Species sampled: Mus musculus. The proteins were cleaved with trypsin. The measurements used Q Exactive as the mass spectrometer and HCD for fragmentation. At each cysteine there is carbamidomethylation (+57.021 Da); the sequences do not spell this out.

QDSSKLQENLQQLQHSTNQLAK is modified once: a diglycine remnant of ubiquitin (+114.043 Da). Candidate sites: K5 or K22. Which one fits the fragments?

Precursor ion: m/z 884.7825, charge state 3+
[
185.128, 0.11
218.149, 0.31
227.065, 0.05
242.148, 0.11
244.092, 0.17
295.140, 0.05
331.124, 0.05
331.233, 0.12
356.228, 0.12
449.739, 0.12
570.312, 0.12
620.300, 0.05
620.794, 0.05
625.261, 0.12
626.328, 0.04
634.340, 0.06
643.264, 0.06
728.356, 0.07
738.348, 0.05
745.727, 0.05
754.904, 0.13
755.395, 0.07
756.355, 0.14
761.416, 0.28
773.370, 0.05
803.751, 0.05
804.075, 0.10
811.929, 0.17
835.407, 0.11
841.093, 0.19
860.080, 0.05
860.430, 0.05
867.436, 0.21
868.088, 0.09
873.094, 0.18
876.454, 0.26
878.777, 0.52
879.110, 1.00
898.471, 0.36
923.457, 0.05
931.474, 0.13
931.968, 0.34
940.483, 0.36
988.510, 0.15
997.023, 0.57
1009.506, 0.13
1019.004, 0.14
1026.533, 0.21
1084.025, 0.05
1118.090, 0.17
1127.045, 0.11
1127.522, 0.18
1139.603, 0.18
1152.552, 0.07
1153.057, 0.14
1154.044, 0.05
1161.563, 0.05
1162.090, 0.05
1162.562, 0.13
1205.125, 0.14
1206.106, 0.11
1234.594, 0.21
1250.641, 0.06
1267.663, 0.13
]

y8 at 898.471, y16^2 at 940.483 and y17^2 at 997.023 will fit K5 but will not fit K22. Site assignment: K5 (QDSSK(gg)LQENLQQLQHSTNQLAK).

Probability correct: 99%
Assigned peaks: internal LA = 185.128; y2 = 218.149; b2-17 = 227.065; internal LQ = 242.148; b2 = 244.092; b3 = 331.124; y3 = 331.233; internal K(gg)L = 356.228; y8^2 = 449.739; y10^2 = 570.312; b10-18^2 = 620.300; b10-17^2 = 620.794; y11^2 = 634.340; b5-17 = 643.264; y13^2 = 754.904; b6-17 = 756.355; y7 = 761.416; b6 = 773.370; y20^3 = 803.751; y14^2 = 811.929; y15^2 = 876.454; prec-18^3 = 878.777; prec-17^3 = 879.110; y8 = 898.471; y16-18^2 = 931.474; y16-17^2 = 931.968; y16^2 = 940.483; y17-17^2 = 988.510; y17^2 = 997.023; y9-17 = 1009.506; y9 = 1026.533; y18^2 = 1118.090; y10 = 1139.603; b19-18^2 = 1152.552; b19-18^2+i = 1153.057; b19^2 = 1161.563; y20^2 = 1205.125; y11-17 = 1250.641; y11 = 1267.663